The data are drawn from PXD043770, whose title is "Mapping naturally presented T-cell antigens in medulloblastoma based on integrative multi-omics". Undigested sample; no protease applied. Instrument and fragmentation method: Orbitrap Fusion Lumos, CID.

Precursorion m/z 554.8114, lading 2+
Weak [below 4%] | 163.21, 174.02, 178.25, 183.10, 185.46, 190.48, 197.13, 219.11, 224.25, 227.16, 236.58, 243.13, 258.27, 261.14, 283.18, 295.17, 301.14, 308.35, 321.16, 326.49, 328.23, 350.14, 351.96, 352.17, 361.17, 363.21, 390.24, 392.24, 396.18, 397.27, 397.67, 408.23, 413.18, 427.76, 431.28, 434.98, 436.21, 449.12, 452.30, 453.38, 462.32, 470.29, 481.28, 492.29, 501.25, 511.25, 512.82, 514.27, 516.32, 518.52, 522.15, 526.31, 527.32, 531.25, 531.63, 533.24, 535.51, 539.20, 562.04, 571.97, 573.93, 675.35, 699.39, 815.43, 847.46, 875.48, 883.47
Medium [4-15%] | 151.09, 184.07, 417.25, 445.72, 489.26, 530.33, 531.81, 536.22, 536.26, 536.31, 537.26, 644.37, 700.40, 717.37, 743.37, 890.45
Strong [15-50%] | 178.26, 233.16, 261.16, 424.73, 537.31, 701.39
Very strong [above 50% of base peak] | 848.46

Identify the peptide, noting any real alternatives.
FLFGNIREL
Confidence: 99%
Close rivals: none

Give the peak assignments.
y(2) 261.14
y(3) 417.25
y(4) 530.33
y(5) 644.37
y(6) 701.39
y(8)(2+) 481.28
b(2) 261.16
b(3) 408.23
b(8)(2+) 489.26
y(2)-H2O 243.13
b(6)-NH3 675.35
a(2) 233.16
Apparently also in the isolation window: FAFPLHVDY (2+), giving b(2) 219.11, y(3) 396.18, y(4) 533.24, y(6) 743.37, y(7) 890.45